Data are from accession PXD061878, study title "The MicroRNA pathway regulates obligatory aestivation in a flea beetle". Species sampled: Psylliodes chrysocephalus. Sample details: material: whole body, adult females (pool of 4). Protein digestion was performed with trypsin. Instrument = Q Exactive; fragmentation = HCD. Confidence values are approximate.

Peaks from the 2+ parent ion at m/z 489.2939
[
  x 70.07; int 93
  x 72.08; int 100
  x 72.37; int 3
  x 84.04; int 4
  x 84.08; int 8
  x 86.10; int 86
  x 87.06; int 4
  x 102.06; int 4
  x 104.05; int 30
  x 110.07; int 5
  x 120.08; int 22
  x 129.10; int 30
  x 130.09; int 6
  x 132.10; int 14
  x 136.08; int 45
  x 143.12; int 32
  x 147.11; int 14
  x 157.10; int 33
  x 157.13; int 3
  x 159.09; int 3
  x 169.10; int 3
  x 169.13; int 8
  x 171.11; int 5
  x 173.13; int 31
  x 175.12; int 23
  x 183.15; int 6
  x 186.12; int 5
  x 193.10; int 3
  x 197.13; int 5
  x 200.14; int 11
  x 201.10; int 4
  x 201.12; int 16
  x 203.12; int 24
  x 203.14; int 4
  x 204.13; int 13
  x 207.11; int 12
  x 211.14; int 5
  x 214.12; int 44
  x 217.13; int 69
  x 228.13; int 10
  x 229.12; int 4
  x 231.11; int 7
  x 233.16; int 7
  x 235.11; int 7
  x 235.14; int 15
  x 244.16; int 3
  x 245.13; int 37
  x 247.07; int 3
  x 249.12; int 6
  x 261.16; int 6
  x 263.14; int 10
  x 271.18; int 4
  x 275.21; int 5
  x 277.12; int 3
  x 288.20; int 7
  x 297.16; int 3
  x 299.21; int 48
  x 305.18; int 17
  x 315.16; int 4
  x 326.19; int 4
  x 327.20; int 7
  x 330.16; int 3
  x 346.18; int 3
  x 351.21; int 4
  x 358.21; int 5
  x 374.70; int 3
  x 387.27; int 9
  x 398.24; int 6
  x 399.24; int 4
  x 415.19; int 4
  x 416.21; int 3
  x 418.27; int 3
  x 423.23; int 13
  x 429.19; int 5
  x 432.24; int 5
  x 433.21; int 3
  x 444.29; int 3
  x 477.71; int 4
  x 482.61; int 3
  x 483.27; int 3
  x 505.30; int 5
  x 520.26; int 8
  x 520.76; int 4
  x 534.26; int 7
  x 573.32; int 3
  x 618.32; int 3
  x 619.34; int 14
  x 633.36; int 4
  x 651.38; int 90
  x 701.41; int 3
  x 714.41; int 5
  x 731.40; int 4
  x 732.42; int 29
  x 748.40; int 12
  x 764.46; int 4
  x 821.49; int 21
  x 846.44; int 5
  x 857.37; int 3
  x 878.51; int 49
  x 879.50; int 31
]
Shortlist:
1. VGGIYTVIR [0.99]
Modified residues: none | Molecular formula: C45H76N12O12 | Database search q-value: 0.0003 | From protein: Glycogen [starch] synthase (PSYICH_LOCUS8756, A0A9P0GFC7) | Protein positions: 47-55 | Protein's organism: Psylliodes chrysocephalus | Observed mass: 976.573 Da
What each peak is: imm(V) = 72.08, imm(L/I) = 86.10, a(2) = 129.10, imm(Y) = 136.08, b(2) = 157.10, y(1) = 175.12, a(3) = 186.12, b(3) = 214.12, internal GGI = 228.13, y(2)-NH3 = 271.18, y(2) = 288.20, a(4) = 299.21, y(5)(2+) = 326.19, b(4) = 327.20, y(3) = 387.27, y(5) = 651.38, y(6) = 764.46, y(7) = 821.49, y(8) = 878.51